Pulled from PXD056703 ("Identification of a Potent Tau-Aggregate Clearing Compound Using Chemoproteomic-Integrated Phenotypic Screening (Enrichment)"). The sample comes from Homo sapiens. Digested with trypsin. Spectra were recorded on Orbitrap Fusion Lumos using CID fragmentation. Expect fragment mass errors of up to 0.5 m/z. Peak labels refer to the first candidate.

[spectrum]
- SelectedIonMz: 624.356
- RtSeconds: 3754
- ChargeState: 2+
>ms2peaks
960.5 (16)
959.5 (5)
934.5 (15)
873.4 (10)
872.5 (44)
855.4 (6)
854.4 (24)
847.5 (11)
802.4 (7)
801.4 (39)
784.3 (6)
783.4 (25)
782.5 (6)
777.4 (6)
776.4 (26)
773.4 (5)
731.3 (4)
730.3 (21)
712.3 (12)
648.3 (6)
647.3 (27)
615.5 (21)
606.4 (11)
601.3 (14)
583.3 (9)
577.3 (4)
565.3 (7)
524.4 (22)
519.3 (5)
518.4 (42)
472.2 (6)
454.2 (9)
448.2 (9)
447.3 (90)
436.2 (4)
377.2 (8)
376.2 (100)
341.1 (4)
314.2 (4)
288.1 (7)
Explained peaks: b(3) at 314.2; y(1) at 376.2; y(1)+i at 377.2; y(2) at 447.3; y(2)+i at 448.2; b(5)-H2O at 454.2; b(5) at 472.2; y(3) at 518.4; y(3)+i at 519.3; y(8)(2+) at 524.4; b(6)-H2O at 583.3; b(6) at 601.3; p-H2O(2+) at 615.5; y(4) at 647.3; y(4)+i at 648.3; b(7)-H2O at 712.3; b(7) at 730.3; b(7)+i at 731.3; a(8) at 773.4; y(5) at 776.4; y(5)+i at 777.4; b(8)-H2O at 783.4; b(8)-H2O+i at 784.3; b(8) at 801.4; b(8)+i at 802.4; y(6) at 847.5; b(9)-H2O at 854.4; b(9)-H2O+i at 855.4; b(9) at 872.5; b(9)+i at 873.4; y(7) at 934.5
Peptide call: SLLSAEEAAK(tmt) (confidence 0.99)
Modifications: a TMT 6/10/11-plex tag on K10 | Formula: C51[13C]4H95N12[15N]O19 | Calculated monoisotopic mass: 1246.6972 Da | Share of listed intensity explained: 91% | Precursor neutral mass: 1246.697 Da